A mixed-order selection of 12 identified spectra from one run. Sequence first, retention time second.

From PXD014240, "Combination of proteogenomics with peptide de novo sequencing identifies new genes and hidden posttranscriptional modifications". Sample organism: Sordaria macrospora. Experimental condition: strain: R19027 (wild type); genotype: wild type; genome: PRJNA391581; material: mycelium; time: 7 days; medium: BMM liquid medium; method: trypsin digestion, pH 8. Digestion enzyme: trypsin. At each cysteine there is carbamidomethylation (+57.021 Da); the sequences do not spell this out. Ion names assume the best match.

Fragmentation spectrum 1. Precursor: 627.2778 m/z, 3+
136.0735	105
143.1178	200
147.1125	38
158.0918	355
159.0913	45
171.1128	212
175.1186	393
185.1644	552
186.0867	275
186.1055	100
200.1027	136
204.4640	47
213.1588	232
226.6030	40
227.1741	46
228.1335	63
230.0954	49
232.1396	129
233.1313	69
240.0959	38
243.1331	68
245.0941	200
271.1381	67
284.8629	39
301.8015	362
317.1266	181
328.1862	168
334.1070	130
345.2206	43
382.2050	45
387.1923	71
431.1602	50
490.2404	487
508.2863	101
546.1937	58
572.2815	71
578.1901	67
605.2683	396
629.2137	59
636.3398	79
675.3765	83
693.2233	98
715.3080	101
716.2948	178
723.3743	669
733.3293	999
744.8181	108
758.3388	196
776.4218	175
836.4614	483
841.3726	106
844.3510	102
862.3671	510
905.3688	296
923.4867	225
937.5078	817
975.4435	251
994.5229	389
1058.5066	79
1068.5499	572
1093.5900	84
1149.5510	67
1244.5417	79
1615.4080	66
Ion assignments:
* 158.0918 = y1-NH3+
* 159.0913 = imm. W
* 175.1186 = y1+
* 185.1644 = a2+
* 213.1588 = b2+
* 243.1331 = internal-LE
* 245.0941 = internal-PM(+15.99)
* 328.1862 = b3+
* 334.1070 = internal-M(+15.99)GE
* 431.1602 = internal-PM(+15.99)GE
* 490.2404 = y3+
* 572.2815 = b5+
* 578.1901 = internal-PM(+15.99)GEM(+15.99)
* 605.2683 = y4+
* 715.3080 = y5-H2O+
* 716.2948 = y5-NH3+
* 733.3293 = y5+
* 758.3388 = b7+
* 841.3726 = b8-CH4SO+
* 844.3510 = y6-H2O+
* 862.3671 = y6+
* 905.3688 = b8+
* 975.4435 = y7+
Peptide: IVDPM(+15.99)GEM(+15.99)LEQDWER
Posterior probability: 0.99
Close rivals: none found
Likely interfering peptide: NAMTLSQYLGR, charge 2, m/z 627.32; its peaks: b2+ 186.0867, y2+ 232.1396, b3+ 317.1266, y4+ 508.2863, y6+ 723.3743, y7+ 836.4614, y8+ 937.5078, y9+ 1068.5499
Eluted at 51.6 min

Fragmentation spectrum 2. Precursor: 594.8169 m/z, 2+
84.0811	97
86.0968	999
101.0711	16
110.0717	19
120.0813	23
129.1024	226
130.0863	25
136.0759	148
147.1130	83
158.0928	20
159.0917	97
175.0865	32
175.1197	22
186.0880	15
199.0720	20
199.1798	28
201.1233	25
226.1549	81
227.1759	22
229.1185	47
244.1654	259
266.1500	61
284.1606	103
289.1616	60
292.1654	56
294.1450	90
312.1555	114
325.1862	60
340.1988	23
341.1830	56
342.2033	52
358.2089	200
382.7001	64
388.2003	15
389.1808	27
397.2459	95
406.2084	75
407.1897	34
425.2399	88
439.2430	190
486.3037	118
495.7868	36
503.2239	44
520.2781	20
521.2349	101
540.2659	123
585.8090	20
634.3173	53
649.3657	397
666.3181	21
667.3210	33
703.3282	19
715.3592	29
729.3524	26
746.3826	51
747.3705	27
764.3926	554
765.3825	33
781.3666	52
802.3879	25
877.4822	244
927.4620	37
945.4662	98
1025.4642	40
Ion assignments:
* 84.0811 = imm. K-NH3
* 86.0968 = imm. L/I
* 101.0711 = imm. Q
* 129.1024 = y1-H2O+
* 130.0863 = y1-NH3+
* 136.0759 = imm. Y
* 147.1130 = y1+
* 199.0720 = b2+
* 199.1798 = internal-IL-CO
* 201.1233 = internal-SI
* 226.1549 = y2-H2O+
* 227.1759 = internal-IL
* 229.1185 = internal-LD
* 244.1654 = y2+
* 284.1606 = a3+
* 292.1654 = internal-YK
* 294.1450 = b3-H2O+
* 312.1555 = b3+
* 325.1862 = y5++
* 340.1988 = y3-H2O+
* 341.1830 = y3-NH3+
* 342.2033 = internal-ILD
* 358.2089 = y3+
* 382.7001 = y6++
* 397.2459 = a4+
* 406.2084 = internal-YKN
* 407.1897 = internal-DYK
* 425.2399 = b4+
* 439.2430 = y7++
* 486.3037 = y4+
* 495.7868 = y8++
* 520.2781 = internal-LDYK
* 521.2349 = internal-DYKN
* 540.2659 = b5+
* 585.8090 = p-H2O++
* 649.3657 = y5+
* 703.3282 = b6+
* 746.3826 = y6-H2O+
* 747.3705 = y6-NH3+
* 764.3926 = y6+
* 877.4822 = y7+
* 927.4620 = b8-H2O+
* 945.4662 = b8+
Peptide: (-17.03)-QSILDYKNPK
Posterior probability: 0.99
Close rivals: none found
Eluted at 39.1 min

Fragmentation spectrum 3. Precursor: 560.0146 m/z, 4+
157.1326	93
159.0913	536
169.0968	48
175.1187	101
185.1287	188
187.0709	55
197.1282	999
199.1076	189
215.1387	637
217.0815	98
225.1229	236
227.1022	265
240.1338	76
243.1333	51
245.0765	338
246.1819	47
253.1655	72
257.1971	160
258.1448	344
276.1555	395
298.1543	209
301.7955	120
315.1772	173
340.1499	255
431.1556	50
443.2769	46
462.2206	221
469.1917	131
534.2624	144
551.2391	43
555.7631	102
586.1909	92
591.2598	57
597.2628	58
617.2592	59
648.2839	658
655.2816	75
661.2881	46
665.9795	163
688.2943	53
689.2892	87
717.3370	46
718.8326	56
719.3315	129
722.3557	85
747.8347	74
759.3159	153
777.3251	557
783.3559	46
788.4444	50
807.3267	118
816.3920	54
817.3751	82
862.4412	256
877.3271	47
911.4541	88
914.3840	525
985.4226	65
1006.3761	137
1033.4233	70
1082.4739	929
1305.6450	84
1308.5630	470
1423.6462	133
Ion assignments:
* 159.0913 = imm. W
* 169.0968 = internal-PA
* 187.0709 = internal-EG
* 199.1076 = internal-PE-CO
* 215.1387 = a2+
* 217.0815 = internal-DE-CO
* 225.1229 = b2-H2O+
* 227.1022 = internal-PE
* 243.1333 = b2+
* 245.0765 = internal-DE
* 257.1971 = internal-KK
* 258.1448 = y2-H2O+
* 276.1555 = y2+
* 340.1499 = b3-H2O+
* 431.1556 = internal-DEW
* 443.2769 = internal-WKK
* 462.2206 = y4+
* 469.1917 = b4-H2O+
* 555.7631 = p-NH3++++
* 591.2598 = y5+
* 597.2628 = y11-H2O++
* 648.2839 = y6+
* 718.8326 = y13++
* 722.3557 = b12-NH3++
* 759.3159 = y7-H2O+
* 777.3251 = y7+
* 911.4541 = b7-H2O+
* 914.3840 = y8+
* 985.4226 = y9+
* 1082.4739 = y10+
* 1305.6450 = b11-H2O+
* 1308.5630 = y12+
Peptide: EIDEWKKPEPAHEGEGEEK
Posterior probability: 0.99
Close rivals: none found
Eluted at 13.5 min

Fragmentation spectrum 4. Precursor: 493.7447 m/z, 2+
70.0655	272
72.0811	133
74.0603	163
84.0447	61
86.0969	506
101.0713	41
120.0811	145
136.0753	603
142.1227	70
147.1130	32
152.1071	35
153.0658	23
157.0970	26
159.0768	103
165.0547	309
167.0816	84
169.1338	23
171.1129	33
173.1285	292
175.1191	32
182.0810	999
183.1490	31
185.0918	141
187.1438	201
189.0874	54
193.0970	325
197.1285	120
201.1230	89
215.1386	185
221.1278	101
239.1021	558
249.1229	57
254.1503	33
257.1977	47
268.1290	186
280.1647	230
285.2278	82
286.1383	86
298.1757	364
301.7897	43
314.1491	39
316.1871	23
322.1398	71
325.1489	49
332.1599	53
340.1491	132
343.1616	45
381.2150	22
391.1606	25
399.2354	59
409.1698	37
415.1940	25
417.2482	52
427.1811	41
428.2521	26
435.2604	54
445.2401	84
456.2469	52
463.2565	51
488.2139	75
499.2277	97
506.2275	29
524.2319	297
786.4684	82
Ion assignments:
* 70.0655 = imm. P
* 74.0603 = imm. T
* 86.0969 = imm. L/I
* 120.0811 = imm. F
* 136.0753 = imm. Y
* 157.0970 = internal-PS-CO
* 159.0768 = internal-TG
* 167.0816 = internal-PS-H2O
* 182.0810 = y1+
* 185.0918 = internal-PS
* 187.1438 = a2+
* 189.0874 = internal-ST
* 197.1285 = b2-H2O+
* 215.1386 = b2+
* 221.1278 = internal-TF-CO
* 239.1021 = y2+
* 249.1229 = internal-TF
* 268.1290 = internal-PST-H2O
* 286.1383 = internal-PST
* 298.1757 = b3-H2O+
* 314.1491 = internal-FPS-H2O
* 316.1871 = b3+
* 322.1398 = y3-H2O+
* 332.1599 = internal-FPS
* 340.1491 = y3+
* 343.1616 = internal-PSTG
* 409.1698 = y4-H2O+
* 427.1811 = y4+
* 435.2604 = a4+
* 445.2401 = b4-H2O+
* 463.2565 = b4+
* 506.2275 = y5-H2O+
* 524.2319 = y5+
Peptide: LTTFPSTGY
Posterior probability: 0.99
Close rivals: none found
Eluted at 53.8 min

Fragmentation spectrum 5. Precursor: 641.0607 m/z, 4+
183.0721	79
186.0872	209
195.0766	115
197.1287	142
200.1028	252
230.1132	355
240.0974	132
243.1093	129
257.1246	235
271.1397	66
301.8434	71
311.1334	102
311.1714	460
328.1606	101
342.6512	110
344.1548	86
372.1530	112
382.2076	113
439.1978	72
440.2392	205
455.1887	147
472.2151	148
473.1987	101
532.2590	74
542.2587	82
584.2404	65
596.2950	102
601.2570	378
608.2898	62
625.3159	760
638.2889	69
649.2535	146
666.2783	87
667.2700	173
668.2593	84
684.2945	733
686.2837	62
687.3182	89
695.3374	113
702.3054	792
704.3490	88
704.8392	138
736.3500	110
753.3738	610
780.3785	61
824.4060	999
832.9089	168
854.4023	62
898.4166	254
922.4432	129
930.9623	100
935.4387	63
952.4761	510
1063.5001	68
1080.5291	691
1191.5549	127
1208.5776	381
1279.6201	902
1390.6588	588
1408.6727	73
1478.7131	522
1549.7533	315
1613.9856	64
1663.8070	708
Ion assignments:
* 186.0872 = internal-NA
* 197.1287 = internal-PV
* 200.1028 = internal-AQ
* 230.1132 = b2+
* 243.1093 = internal-QN
* 257.1246 = internal-QQ
* 271.1397 = internal-AAQ
* 311.1714 = internal-PVN
* 328.1606 = internal-QAQ
* 344.1548 = b3+
* 372.1530 = internal-NQE
* 382.2076 = internal-PVNA
* 440.2392 = y3+
* 455.1887 = b4-NH3+
* 472.2151 = b4+
* 473.1987 = internal-NQET
* 532.2590 = y9-NH3++
* 584.2404 = b5-NH3+
* 596.2950 = y10-NH3++
* 601.2570 = b5+
* 608.2898 = y5-NH3+
* 625.3159 = y5+
* 684.2945 = b6-H2O+
* 702.3054 = b6+
* 704.3490 = y12++
* 736.3500 = y6-NH3+
* 753.3738 = y6+
* 824.4060 = y7+
* 898.4166 = b8+
* 935.4387 = y8-NH3+
* 952.4761 = y8+
* 1063.5001 = y9-NH3+
* 1080.5291 = y9+
* 1191.5549 = y10-NH3+
* 1208.5776 = y10+
* 1279.6201 = y11+
* 1390.6588 = y12-NH3+
* 1478.7131 = y13+
* 1549.7533 = y14+
* 1663.8070 = y15+
Peptide: TQNQETPVNAAQAQQQAQGQQHR
Posterior probability: 0.99
Close rivals: none found
Eluted at 16.5 min

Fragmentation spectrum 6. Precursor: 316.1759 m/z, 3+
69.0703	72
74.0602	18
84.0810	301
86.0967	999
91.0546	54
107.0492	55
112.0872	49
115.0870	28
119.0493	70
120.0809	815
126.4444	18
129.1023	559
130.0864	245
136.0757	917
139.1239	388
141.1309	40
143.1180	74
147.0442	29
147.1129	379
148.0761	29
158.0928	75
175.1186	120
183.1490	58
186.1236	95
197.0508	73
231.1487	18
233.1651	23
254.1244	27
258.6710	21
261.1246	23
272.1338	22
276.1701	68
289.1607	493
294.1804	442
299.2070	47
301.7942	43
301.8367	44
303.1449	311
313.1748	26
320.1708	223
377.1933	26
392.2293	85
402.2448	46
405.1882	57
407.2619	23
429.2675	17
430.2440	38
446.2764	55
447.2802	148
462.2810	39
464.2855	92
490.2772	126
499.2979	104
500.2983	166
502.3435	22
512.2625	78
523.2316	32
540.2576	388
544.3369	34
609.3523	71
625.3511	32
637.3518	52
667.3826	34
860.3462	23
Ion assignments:
* 74.0602 = y1++
* 84.0810 = imm. K-NH3
* 86.0967 = imm. L/I
* 112.0872 = imm. R-NH3
* 120.0809 = imm. F
* 129.1023 = y1-H2O+
* 130.0864 = y1-NH3+
* 136.0757 = imm. Y
* 147.1129 = y1+
* 276.1701 = y2-H2O+
* 294.1804 = y2+
* 303.1449 = b2-NH3+
* 320.1708 = b2+
* 377.1933 = internal-RYG
* 392.2293 = y6++
* 407.2619 = y3+
* 464.2855 = y4+
* 490.2772 = internal-RYGI
* 512.2625 = a4+
* 523.2316 = b4-NH3+
* 540.2576 = b4+
Peptide: YRYGIFK
Posterior probability: 0.99
Close rivals: none found
Likely interfering peptide: FGKIPIGGR, charge 3, m/z 315.53; its peaks: y1+ 175.1186, y3+ 289.1607, y4+ 402.2448, b4+ 446.2764, y5+ 499.2979
Eluted at 24.5 min

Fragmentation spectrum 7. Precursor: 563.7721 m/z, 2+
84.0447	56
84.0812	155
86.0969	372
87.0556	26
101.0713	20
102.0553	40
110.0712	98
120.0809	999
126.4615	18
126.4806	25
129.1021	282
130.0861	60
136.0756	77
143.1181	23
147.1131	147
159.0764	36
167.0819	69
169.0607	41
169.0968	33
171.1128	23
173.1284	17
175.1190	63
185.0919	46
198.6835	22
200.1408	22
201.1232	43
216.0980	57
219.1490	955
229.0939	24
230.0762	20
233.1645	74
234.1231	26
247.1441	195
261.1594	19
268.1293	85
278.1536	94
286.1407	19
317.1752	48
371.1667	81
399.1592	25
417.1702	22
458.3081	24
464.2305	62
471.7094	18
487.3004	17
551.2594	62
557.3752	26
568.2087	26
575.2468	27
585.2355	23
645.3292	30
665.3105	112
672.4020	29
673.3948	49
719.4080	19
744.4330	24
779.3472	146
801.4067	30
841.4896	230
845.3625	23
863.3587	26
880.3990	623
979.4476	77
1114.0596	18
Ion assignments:
* 84.0812 = imm. K-NH3
* 87.0556 = imm. N
* 120.0809 = imm. F
* 129.1021 = y1-H2O+
* 130.0861 = y1-NH3+
* 147.1131 = y1+
* 173.1284 = internal-VT-CO
* 201.1232 = internal-VT
* 216.0980 = internal-TN
* 219.1490 = a2+
* 229.0939 = internal-NN
* 247.1441 = b2+
* 278.1536 = y2+
* 417.1702 = internal-TNNS
* 464.2305 = y3+
* 551.2594 = y4+
* 665.3105 = y5+
* 779.3472 = y6+
* 863.3587 = y7-NH3+
* 880.3990 = y7+
* 979.4476 = y8+
Peptide: FVTNNSWMK
Posterior probability: 0.99
Close rivals: none found
Eluted at 36.4 min

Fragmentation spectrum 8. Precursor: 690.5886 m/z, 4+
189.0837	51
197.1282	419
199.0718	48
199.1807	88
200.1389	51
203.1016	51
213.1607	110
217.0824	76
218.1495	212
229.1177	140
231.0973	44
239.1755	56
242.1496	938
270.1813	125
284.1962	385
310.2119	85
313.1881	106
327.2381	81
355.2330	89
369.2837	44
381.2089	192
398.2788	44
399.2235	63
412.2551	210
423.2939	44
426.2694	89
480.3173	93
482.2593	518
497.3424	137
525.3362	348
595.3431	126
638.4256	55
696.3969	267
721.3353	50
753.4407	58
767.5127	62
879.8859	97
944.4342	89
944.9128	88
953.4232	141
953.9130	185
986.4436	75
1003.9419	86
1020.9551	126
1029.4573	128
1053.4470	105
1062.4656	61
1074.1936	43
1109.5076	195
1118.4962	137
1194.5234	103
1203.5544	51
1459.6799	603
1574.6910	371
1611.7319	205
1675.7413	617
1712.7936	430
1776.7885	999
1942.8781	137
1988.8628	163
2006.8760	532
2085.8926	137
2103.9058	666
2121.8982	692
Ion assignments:
* 199.0718 = internal-DT-H2O
* 200.1389 = y2-H2O+
* 203.1016 = internal-TT
* 213.1607 = internal-VL
* 217.0824 = internal-DT
* 218.1495 = y2+
* 229.1177 = internal-ID
* 231.0973 = internal-TE
* 242.1496 = b3+
* 270.1813 = internal-VLG
* 284.1962 = internal-AVL
* 327.2381 = a4+
* 355.2330 = b4+
* 381.2089 = y3+
* 399.2235 = internal-GLID
* 412.2551 = b5+
* 482.2593 = y4+
* 497.3424 = a6+
* 525.3362 = b6+
* 595.3431 = y5+
* 638.4256 = b7+
* 696.3969 = y6+
* 721.3353 = y12-H2O++
* 753.4407 = b8+
* 879.8859 = y15-H2O++
* 944.9128 = y16-NH3++
* 953.4232 = y16++
* 1003.9419 = y17++
* 1194.5234 = y21-NH3++
* 1459.6799 = y12+
* 1574.6910 = y13+
* 1675.7413 = y14+
* 1712.7936 = y15-CH4SO+
* 1776.7885 = y15+
* 1942.8781 = y17-CH4SO+
* 1988.8628 = y17-H2O+
* 2006.8760 = y17+
* 2103.9058 = y18-H2O+
* 2121.8982 = y18+
Peptide: AAVLGLIDTETTDERDDTM(+15.99)TITYAK
Posterior probability: 0.99
Close rivals: none found
Eluted at 62.7 min

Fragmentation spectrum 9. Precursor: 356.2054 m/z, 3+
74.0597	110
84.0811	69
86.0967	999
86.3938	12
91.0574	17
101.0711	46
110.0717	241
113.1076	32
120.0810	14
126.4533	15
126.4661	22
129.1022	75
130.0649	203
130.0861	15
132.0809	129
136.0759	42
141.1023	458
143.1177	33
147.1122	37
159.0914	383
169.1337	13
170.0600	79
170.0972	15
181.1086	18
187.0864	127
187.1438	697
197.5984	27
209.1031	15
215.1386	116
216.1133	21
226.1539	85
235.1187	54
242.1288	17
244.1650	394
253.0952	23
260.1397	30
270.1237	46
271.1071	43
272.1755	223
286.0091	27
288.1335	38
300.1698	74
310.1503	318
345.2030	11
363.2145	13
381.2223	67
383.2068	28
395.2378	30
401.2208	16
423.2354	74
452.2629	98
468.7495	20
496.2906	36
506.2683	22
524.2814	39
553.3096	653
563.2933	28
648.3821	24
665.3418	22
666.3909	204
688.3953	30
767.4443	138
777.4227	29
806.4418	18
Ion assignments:
* 74.0597 = y1++
* 84.0811 = imm. K-NH3
* 86.0967 = imm. L/I
* 110.0717 = imm. H
* 129.1022 = y1-H2O+
* 130.0861 = y1-NH3+
* 147.1122 = y1+
* 159.0914 = imm. W
* 181.1086 = internal-AH-CO
* 187.1438 = internal-TL-CO
* 209.1031 = internal-AH
* 215.1386 = internal-TL
* 226.1539 = y2-H2O+
* 235.1187 = internal-HP
* 244.1650 = y2+
* 260.1397 = internal-WT-CO
* 270.1237 = internal-WT-H2O
* 272.1755 = a2+
* 288.1335 = internal-WT
* 300.1698 = b2+
* 310.1503 = internal-TAH
* 363.2145 = y3-H2O+
* 381.2223 = y3+
* 383.2068 = b3-H2O+
* 401.2208 = b3+
* 423.2354 = internal-LTAH
* 452.2629 = y4+
* 468.7495 = y8-NH3++
* 496.2906 = b4-H2O+
* 553.3096 = y5+
* 648.3821 = y6-H2O+
* 666.3909 = y6+
* 767.4443 = y7+
Peptide: LWTLTAHPK
Posterior probability: 0.98
Close rivals: none found
Eluted at 29.0 min

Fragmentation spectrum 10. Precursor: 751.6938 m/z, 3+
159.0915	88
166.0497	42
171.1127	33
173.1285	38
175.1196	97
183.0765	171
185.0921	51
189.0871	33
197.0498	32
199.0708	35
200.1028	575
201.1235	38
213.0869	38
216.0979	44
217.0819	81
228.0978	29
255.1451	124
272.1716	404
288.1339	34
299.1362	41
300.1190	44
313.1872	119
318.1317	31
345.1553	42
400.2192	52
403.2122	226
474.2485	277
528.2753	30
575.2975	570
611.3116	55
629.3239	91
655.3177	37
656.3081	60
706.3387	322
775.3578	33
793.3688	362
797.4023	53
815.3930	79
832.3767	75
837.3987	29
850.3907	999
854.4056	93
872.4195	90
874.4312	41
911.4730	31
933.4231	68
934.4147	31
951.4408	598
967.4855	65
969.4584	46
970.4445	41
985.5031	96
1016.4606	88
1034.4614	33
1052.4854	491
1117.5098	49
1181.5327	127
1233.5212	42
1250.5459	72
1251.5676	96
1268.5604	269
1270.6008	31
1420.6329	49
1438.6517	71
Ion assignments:
* 159.0915 = imm. W
* 171.1127 = internal-GL
* 173.1285 = internal-LS-CO
* 175.1196 = y1+
* 183.0765 = b2-NH3+
* 189.0871 = internal-SE-CO
* 199.0708 = internal-SE-H2O
* 200.1028 = b2+
* 201.1235 = internal-LS
* 216.0979 = internal-SQ
* 217.0819 = internal-SE
* 255.1451 = y2-NH3+
* 272.1716 = y2+
* 288.1339 = internal-TW
* 300.1190 = internal-SET-H2O
* 313.1872 = b3+
* 318.1317 = internal-SET
* 345.1553 = y6-NH3++
* 400.2192 = b4+
* 403.2122 = y3+
* 474.2485 = y4+
* 528.2753 = b5+
* 575.2975 = y5+
* 611.3116 = b6-H2O+
* 629.3239 = b6+
* 706.3387 = y6+
* 775.3578 = y7-H2O+
* 793.3688 = y7+
* 832.3767 = y8-H2O+
* 850.3907 = y8+
* 872.4195 = b8+
* 933.4231 = y9-H2O+
* 934.4147 = y9-NH3+
* 951.4408 = y9+
* 985.5031 = b9+
* 1052.4854 = y10+
* 1181.5327 = y11+
* 1250.5459 = y12-H2O+
* 1268.5604 = y12+
Peptide: AQLSQTWGLSETTGSMTAMPR
Posterior probability: 0.99
Close rivals: none found
Eluted at 64.4 min

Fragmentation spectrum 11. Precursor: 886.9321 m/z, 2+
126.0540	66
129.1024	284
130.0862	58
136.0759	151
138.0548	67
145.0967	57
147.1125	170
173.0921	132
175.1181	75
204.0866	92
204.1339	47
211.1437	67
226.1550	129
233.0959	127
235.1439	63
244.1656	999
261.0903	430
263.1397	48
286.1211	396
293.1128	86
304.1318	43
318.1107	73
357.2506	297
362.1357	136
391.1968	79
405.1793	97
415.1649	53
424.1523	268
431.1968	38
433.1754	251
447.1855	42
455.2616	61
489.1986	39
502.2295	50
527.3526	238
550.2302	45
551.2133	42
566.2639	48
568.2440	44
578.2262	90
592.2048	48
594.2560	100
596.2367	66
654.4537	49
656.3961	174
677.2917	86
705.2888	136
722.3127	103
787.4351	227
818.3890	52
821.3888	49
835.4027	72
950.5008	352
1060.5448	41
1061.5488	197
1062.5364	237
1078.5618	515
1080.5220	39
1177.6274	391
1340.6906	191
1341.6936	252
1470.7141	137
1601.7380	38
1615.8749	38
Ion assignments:
* 129.1024 = y1-H2O+
* 130.0862 = y1-NH3+
* 136.0759 = imm. Y
* 145.0967 = a2+
* 147.1125 = y1+
* 173.0921 = b2+
* 211.1437 = internal-LP
* 226.1550 = y2-H2O+
* 233.0959 = internal-TM
* 235.1439 = internal-YV-CO
* 244.1656 = y2+
* 261.0903 = internal-ME
* 263.1397 = internal-YV
* 286.1211 = b3-H2O+
* 293.1128 = internal-EY
* 304.1318 = b3+
* 318.1107 = internal-MEG
* 357.2506 = y3+
* 362.1357 = internal-TME
* 391.1968 = internal-YVQ
* 405.1793 = a4+
* 415.1649 = b4-H2O+
* 424.1523 = internal-MEY
* 431.1968 = internal-MEGL
* 433.1754 = b4+
* 527.3526 = y5+
* 568.2440 = a5+
* 578.2262 = b5-H2O+
* 596.2367 = b5+
* 656.3961 = y6+
* 677.2917 = b6-H2O+
* 787.4351 = y7+
* 950.5008 = y8+
* 1060.5448 = y9-H2O+
* 1078.5618 = y9+
* 1177.6274 = y10+
* 1340.6906 = y11+
* 1341.6936 = y11+ 13C
Peptide: ATMEYVQYMEGLLPK
Posterior probability: 0.99
Close rivals: none found
Eluted at 85.7 min

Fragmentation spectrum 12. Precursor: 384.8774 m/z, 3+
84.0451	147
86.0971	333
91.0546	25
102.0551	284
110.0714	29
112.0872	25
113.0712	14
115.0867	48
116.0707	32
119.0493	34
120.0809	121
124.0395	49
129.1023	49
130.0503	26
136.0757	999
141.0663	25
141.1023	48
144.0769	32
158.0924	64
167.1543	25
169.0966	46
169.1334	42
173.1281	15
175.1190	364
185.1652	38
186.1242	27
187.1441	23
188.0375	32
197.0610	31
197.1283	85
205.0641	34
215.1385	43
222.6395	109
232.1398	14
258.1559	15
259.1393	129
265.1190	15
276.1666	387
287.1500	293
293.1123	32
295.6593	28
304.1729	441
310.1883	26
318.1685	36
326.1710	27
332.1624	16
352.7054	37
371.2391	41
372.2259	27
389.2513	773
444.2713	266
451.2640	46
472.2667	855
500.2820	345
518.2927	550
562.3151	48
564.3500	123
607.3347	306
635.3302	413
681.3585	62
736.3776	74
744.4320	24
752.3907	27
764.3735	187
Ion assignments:
* 84.0451 = imm. E-H2O
* 86.0971 = imm. L/I
* 102.0551 = imm. E
* 112.0872 = imm. R-NH3
* 120.0809 = imm. F
* 136.0757 = imm. Y
* 141.1023 = internal-PA-CO
* 144.0769 = b2-NH3++
* 158.0924 = y1-NH3+
* 169.0966 = internal-PA
* 175.1190 = y1+
* 186.1242 = y3-H2O++
* 187.1441 = internal-LT-CO
* 197.1283 = internal-LT-H2O
* 215.1385 = internal-LT
* 258.1559 = y2-H2O+
* 259.1393 = y2-NH3+
* 265.1190 = internal-YE-CO
* 276.1666 = y2+
* 287.1500 = b2-NH3+
* 293.1123 = internal-YE
* 304.1729 = b2+
* 318.1685 = b5++
* 332.1624 = internal-PAY
* 371.2391 = y3-H2O+
* 372.2259 = y3-NH3+
* 389.2513 = y3+
* 444.2713 = a4+
* 472.2667 = b4+
* 500.2820 = y4-H2O+
* 518.2927 = y4+
* 607.3347 = a5+
* 635.3302 = b5+
* 681.3585 = y5+
* 736.3776 = a6+
* 752.3907 = y6+
* 764.3735 = b6+
Peptide: FRPAYELTR
Posterior probability: 0.99
Close rivals: none found
Eluted at 25.1 min